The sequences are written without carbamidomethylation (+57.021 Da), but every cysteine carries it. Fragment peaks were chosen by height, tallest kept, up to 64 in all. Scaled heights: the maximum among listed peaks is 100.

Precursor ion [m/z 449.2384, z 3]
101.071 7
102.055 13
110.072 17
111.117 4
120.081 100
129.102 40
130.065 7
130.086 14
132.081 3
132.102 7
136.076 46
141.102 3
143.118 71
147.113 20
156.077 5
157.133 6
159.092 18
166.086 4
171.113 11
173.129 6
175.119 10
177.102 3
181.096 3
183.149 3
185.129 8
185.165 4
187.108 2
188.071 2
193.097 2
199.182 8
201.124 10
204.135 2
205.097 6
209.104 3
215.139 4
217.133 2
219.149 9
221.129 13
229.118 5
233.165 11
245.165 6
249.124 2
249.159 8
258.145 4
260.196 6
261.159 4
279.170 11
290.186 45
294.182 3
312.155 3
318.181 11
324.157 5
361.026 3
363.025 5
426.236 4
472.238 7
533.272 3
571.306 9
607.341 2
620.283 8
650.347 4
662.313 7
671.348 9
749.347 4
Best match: KLDDVIEAWEK
Confidence: 0.90
Modified residues: none; Precursor mass error: +0.6 ppm; Source protein: Golgin subfamily A member 4 (Golga4, Q91VW5); Residues: 1054-1064; Measured neutral mass: 1344.693 Da
Ions assigned: 129.102 y1-H2O, 147.113 y1, 159.092 imm W, 130.086 y1-NH3, 102.055 imm E, 571.306 b5, 472.238 b4, 662.313 y5, 258.145 y2-H2O, 533.272 y4

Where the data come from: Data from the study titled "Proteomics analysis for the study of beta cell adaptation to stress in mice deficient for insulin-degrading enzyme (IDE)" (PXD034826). Biological source: Mus musculus. Sample conditions: strain: NOD; material: pancreatic islets. Digestion: trypsin. MS/MS acquired on timsTOF. Fragment m/z values are singly charged equivalents where a charge could be assigned, and as recorded otherwise.